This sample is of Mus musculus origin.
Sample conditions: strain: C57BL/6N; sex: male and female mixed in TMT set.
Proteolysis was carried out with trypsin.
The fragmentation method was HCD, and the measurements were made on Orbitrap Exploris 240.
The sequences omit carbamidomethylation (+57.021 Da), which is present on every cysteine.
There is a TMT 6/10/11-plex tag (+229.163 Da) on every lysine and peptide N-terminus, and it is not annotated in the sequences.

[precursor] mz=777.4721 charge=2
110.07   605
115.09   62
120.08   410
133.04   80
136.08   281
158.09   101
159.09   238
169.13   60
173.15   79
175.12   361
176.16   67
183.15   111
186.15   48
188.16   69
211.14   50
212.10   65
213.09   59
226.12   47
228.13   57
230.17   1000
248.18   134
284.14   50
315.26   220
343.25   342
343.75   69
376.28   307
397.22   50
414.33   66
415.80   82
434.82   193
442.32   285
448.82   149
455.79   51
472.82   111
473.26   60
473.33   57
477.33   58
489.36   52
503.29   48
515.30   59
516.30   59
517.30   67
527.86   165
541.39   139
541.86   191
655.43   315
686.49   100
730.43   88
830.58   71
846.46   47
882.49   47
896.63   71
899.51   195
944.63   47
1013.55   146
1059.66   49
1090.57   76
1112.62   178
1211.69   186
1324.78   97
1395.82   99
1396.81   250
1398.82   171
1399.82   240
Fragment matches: y1-NH3 at 158.09, Imm-W at 159.09, y1 at 175.12, cleaved tag at 230.17, a1 at 315.26, b1 at 343.25, int(PWL) at 397.22, a2 at 414.33, b2 at 442.32, y4 at 503.29, b3 at 541.39, b4 at 655.43, y7-NH3 at 882.49, y7 at 899.51, y8 at 1013.55, y9 at 1112.62, y10 at 1211.69
Peptide candidates:
1. LVVNPWLTQVR	99%
Chemical formula: C70[13C]4H121N18[15N]O17 | Calculated mass: 1552.9292 Da | Explained intensity: 42% | Neutral mass: 1552.930 Da | Stretches of unproven order: P5-L7, T8-V10